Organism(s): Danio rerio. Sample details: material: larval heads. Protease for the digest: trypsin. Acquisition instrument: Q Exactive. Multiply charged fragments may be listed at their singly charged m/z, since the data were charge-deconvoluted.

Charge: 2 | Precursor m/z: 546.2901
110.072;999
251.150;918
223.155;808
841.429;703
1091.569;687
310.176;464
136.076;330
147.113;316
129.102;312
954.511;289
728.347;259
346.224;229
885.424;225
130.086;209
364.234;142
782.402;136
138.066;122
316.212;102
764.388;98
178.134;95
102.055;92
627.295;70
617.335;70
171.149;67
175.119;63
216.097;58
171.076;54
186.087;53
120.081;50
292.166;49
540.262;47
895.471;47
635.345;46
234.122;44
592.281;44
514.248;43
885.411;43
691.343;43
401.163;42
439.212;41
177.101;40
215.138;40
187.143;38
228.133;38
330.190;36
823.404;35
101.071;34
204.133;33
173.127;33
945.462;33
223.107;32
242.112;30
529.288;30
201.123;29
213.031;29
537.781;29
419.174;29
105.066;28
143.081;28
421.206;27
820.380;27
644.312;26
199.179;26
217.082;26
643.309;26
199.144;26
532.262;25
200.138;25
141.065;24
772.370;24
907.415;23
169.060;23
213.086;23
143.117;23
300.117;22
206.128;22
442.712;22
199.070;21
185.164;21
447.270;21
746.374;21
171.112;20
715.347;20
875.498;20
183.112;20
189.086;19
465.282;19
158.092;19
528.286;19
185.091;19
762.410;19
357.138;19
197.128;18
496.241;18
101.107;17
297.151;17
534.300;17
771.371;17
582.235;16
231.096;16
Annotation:
* 147.11 = y1
* 310.18 = y2
* 540.26 = y4
* 627.30 = y5
* 728.35 = y6
* 841.43 = y7
* 954.51 = y8
* 251.15 = b2
* 364.23 = b3
* 465.28 = b4
* 782.40 = b7
* 945.46 = b8
* 129.10 = y1-H2O
* 130.09 = y1-NH3
* 292.17 = y2-H2O
* 421.21 = y3-H2O
* 346.22 = b3-H2O
* 447.27 = b4-H2O
* 534.30 = b5-H2O
* 635.35 = b6-H2O
* 764.39 = b7-H2O
* 223.16 = a2
* 537.78 = prec-NH3 2+
* 1091.57 = prec
* 171.08 = internal TS-H2O
* 187.14 = internal IT-CO
* 189.09 = internal TS
* 197.13 = internal IT-H2O
* 213.09 = internal TE-H2O
* 215.14 = internal IT
* 231.10 = internal TE
* 419.17 = internal TSTE
* 101.11 = imm. K
* 102.06 = imm. E
* 110.07 = imm. H
* 136.08 = imm. Y
Best hit: HLITSTEYK [0.99]
Mods: none
Monoisotopic mass: 1090.5659 Da
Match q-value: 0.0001
Species: Danio rerio